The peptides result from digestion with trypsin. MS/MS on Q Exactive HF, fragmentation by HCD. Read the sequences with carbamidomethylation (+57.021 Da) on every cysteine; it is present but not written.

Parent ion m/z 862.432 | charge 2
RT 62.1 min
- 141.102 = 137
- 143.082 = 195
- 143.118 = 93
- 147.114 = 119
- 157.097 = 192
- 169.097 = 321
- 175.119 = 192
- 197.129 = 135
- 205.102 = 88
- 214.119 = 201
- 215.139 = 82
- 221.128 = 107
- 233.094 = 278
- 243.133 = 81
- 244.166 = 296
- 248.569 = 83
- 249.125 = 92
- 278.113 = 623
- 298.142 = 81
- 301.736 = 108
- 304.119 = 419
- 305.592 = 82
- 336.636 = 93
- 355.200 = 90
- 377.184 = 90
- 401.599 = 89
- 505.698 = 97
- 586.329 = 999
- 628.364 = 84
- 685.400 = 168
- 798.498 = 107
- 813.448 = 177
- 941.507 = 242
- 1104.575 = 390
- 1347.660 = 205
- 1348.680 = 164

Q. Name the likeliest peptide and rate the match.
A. {"YNVGWYQQVPGSGLR": "99%"}

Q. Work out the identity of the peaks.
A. 175.119 -> y1; 586.329 -> y6; 685.400 -> y7; 813.448 -> y8; 941.507 -> y9; 1104.575 -> y10; 1347.660 -> y12; 278.113 -> b2; 377.184 -> b3; 157.097 -> internal-VG; 197.129 -> internal-VP; 214.119 -> internal-NV

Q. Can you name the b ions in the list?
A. b2 and b3.

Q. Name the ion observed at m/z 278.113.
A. The ion b2 gives the peak at m/z 278.113; it corresponds to the first 2 residues (YN), charge 1+.

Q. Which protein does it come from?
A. Ig-like domain-containing protein (A0AAA9TUD4), residues 32 to 46; number of other genes with the same peptide: 3.